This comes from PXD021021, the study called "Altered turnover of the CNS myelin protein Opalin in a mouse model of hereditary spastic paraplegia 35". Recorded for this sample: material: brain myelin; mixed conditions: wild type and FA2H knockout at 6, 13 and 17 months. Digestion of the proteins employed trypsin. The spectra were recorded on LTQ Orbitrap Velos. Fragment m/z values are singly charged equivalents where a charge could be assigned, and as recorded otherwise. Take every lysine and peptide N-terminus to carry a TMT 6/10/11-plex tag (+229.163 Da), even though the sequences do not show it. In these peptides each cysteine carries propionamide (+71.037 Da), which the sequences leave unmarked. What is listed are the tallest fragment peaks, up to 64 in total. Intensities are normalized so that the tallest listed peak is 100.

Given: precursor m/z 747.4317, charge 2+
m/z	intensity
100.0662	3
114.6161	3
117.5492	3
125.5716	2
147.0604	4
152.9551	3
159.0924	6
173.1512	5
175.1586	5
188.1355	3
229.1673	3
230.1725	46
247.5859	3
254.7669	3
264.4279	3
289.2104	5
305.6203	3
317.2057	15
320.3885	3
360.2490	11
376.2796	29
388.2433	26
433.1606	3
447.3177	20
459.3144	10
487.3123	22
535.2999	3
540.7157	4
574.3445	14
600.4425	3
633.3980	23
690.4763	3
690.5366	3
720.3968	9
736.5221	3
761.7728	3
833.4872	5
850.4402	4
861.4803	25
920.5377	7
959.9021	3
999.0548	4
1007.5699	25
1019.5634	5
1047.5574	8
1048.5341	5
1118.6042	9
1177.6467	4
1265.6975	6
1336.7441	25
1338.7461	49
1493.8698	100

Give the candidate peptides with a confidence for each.
SAVSCLWAK (confidence 99%)

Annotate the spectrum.
1493.8698 parent | 230.1725 cleaved tag | 376.2796 y1 | 388.2433 b2 | 1007.5699 y6 | 861.4803 b6 | 633.3980 y3 | 487.3123 b3 | 447.3177 y2 | 317.2057 b1 | 574.3445 b4 | 360.2490 a2 | 459.3144 a3 | 1118.6042 b8 | 1047.5574 b7 | 920.5377 y5 | 159.0924 W immonium | 289.2104 a1 | 1019.5634 a7 | 833.4872 a6

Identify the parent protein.
Hemoglobin subunit beta-2 (Hbb-b2, P02089), residues 10 to 18 (not unique: other genes encoding it, 1).

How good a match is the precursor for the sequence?
Theoretical m/z = 747.4312, thus error = +0.7 ppm.

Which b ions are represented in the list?
b1, b2, b3, b4, b6, b7 and b8.

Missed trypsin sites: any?
No missed sites.